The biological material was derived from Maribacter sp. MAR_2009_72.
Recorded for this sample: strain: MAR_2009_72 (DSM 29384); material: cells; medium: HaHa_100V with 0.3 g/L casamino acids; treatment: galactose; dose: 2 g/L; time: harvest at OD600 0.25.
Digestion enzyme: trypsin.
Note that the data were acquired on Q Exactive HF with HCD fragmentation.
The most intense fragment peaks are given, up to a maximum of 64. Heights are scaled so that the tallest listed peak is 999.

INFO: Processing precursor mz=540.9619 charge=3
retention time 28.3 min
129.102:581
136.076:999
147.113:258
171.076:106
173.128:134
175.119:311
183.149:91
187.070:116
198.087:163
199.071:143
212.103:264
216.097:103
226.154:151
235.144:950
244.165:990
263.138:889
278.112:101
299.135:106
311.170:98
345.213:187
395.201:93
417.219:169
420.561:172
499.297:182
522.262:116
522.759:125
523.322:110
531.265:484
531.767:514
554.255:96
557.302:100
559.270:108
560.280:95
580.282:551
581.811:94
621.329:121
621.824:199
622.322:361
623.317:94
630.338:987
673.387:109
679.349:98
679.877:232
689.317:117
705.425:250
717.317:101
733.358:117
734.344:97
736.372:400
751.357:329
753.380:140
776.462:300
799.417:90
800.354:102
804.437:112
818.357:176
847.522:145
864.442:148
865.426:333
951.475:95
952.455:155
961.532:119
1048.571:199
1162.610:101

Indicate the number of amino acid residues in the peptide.
15 amino acid residues.

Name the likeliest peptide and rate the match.
YVVPNSNAATTSIKR [0.99]

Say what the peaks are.
m/z 136.08: imm. Y
m/z 175.12: y1
m/z 235.14: a2
m/z 263.14: b2
m/z 299.14: int PNS
m/z 311.17: int VPN
m/z 420.56: y12^3
m/z 581.81: y11^2
m/z 621.33: y12-H2O^2
m/z 621.82: y12-NH3^2
m/z 630.34: y12^2
m/z 679.88: y13^2
m/z 705.43: y6
m/z 776.46: y7
m/z 961.53: y9
m/z 1048.57: y10
m/z 1162.61: y11